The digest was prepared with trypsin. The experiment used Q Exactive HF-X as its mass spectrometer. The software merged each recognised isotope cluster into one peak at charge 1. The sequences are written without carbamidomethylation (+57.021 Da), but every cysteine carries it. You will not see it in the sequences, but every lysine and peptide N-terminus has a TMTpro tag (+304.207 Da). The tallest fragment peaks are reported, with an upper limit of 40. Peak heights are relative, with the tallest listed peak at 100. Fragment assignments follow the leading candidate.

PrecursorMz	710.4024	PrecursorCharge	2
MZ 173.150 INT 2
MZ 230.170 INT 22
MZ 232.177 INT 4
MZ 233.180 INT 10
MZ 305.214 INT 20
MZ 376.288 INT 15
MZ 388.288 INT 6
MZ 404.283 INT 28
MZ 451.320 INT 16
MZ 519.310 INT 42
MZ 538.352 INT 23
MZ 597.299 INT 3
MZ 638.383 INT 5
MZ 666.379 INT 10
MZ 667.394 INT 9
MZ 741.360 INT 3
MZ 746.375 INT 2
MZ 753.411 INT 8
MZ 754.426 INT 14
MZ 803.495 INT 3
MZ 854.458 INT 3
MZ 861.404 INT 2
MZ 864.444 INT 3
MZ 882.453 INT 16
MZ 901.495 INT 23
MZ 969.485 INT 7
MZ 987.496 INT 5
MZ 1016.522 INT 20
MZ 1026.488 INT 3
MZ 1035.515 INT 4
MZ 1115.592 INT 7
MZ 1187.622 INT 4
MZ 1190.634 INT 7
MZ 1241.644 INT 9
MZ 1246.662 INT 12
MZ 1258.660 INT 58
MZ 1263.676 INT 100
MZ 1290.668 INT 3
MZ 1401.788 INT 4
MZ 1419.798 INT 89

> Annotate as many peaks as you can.
451.320: y1 | 538.352: y2 | 667.394: y3 | 754.426: y4 | 901.495: y5 | 1016.522: y6 | 404.283: b1 | 519.310: b2 | 666.379: b3 | 753.411: b4 | 882.453: b5 | 969.485: b6 | 864.444: b5-H2O | 376.288: a1 | 638.383: a3 | 854.458: a5 | 1419.798: precursor | 305.214: tag ion

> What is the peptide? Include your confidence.
VDFSESK (99%)

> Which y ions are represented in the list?
y1, y2, y3, y4, y5 and y6.

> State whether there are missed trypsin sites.
None present.

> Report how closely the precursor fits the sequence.
The error is 0.0 ppm relative to the theoretical m/z of 710.4024.